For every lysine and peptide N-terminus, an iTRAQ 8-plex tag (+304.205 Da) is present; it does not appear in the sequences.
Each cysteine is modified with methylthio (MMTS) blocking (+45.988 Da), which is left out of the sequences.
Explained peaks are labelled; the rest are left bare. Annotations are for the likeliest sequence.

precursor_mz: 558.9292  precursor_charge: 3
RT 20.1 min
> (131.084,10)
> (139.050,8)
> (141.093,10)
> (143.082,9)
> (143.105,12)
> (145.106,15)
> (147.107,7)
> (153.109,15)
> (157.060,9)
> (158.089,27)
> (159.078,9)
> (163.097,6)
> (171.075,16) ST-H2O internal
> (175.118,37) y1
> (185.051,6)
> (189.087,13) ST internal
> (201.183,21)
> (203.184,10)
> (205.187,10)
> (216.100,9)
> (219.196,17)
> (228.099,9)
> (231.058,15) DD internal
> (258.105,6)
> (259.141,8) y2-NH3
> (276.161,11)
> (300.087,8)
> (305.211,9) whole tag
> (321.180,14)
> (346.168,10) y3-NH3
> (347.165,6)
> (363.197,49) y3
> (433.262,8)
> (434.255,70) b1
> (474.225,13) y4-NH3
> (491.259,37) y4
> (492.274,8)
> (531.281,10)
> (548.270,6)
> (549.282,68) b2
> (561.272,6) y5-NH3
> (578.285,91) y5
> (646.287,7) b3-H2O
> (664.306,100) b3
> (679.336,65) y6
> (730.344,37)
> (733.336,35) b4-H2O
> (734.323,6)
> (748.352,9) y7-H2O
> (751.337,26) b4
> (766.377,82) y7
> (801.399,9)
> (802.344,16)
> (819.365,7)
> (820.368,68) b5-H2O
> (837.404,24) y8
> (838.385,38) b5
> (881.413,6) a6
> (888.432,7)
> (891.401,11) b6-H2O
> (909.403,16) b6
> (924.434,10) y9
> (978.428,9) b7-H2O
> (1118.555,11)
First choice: EDDSSASTSQSTR (high, 99%)
Mods: only the fixed ones
Chemical formula: C57[13C]7H107N20[15N]O31
Calculated mass: 1673.7647 Da
Mass error: +0.6 ppm
Bonds covered: 11 of 12
Protein match: Eukaryotic translation initiation factor 4B (EIF4B, P23588)
Residues: 344-356
Protein's organism: Homo sapiens
Residues whose order the peaks leave open: S11-T12

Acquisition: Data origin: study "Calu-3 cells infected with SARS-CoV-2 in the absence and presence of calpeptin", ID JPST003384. The sample was prepared from Homo sapiens. Cell lysate proteins digested and fractionated (apparently cation exchange, CEX fractions); 85 min LC gradient on a TripleTOF 5600. Sample conditions: strain: Calu-3; material: cells. Cleavage enzyme: trypsin. The instrument was TripleTOF 5600.